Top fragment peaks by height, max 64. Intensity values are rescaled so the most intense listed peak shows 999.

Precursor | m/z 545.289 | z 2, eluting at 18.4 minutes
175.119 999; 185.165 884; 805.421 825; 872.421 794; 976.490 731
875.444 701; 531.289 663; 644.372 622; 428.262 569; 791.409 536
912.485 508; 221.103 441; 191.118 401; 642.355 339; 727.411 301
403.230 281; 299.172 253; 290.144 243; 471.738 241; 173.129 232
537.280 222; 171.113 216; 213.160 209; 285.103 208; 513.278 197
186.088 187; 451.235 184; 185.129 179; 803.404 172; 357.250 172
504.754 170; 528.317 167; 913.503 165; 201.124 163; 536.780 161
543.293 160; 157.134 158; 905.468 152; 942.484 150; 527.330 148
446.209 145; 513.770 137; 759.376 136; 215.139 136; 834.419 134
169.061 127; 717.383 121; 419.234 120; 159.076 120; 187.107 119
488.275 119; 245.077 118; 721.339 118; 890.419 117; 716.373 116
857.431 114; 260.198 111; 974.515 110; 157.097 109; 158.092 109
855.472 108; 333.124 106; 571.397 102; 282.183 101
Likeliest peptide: IGQM(ox)IQIDR
Certainty: near certain
Theoretical neutral mass: 1088.5648 Da | Share of listed intensity explained: 38% | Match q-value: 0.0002 | Order not shown by the fragments: none
Identified fragments:
y1	175.12
y2	290.14
y3	403.23
y4	531.29
y5	644.37
y6	791.41
y8	976.49
b2	171.11
b3	299.17
b4	446.21
y1-NH3	158.09
y4-H2O	513.28
y6-CH4SO	727.41
y7-CH4SO	855.47
y7-H2O^2	451.24
y8-CH4SO	912.49
precursor-NH3^2	536.78
GQM(ox) internal	333.12

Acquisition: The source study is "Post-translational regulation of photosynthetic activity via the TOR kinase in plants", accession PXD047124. Biological source: Nicotiana benthamiana. The study asks how TOR kinase regulates the chloroplast ppGpp synthase RSH3. Proteomic runs in Nicotiana benthamiana leaves test proximity labelling of proteins by TurboID-LST8 against a TurboID-YFP control (with or without co-expressed RSH3-GFP, 30 min or 2 h biotin). They also map phosphosites on immunoprecipitated RSH3 N-terminal region-GFP after TOR inhibition with AZD-8055 or a mock control. Agroinfiltrated leaves; biotin-labelled proteins enriched on streptavidin beads, or GFP-fusions immunoprecipitated with anti-GFP nanobody beads; on-bead or S-trap trypsin digestion; C18 nanoLC, Q Exactive Plus positive mode, top-10 DDA. The sample: material: leaf. The digesting enzyme was trypsin. How were the ions fragmented? By HCD.